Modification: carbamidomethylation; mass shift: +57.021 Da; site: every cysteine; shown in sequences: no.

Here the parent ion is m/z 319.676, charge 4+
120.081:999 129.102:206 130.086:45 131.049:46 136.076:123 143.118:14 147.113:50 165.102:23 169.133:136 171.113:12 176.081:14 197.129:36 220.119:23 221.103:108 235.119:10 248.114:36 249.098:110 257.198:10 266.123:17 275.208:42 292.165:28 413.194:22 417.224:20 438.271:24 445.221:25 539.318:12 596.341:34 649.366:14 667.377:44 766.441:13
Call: FQHPVAGTYKK (high, 99%)
Modifications: none
Formula: C60H90N16O15
Calculated monoisotopic mass: 1274.6772 Da
Intensity explained: 82%
Bonds covered: 8 of 10
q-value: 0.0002
Peak labels:
immonium F 120.081
y1-H2O 129.102
y1-NH3 130.086
immonium Y 136.076
int VA-CO 143.118
y1 147.113
int PV-CO 169.133
int VA 171.113
int PV 197.129
int HP 235.119
y2-H2O 257.198
int QH 266.123
y2 275.208
int YK 292.165
b3 413.194
y3 438.271
y4 539.318
y5 596.341
y6-H2O 649.366
y6 667.377
y7 766.441

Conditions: enzyme=trypsin. Fragmentation by HCD; spectra measured on Q Exactive HF.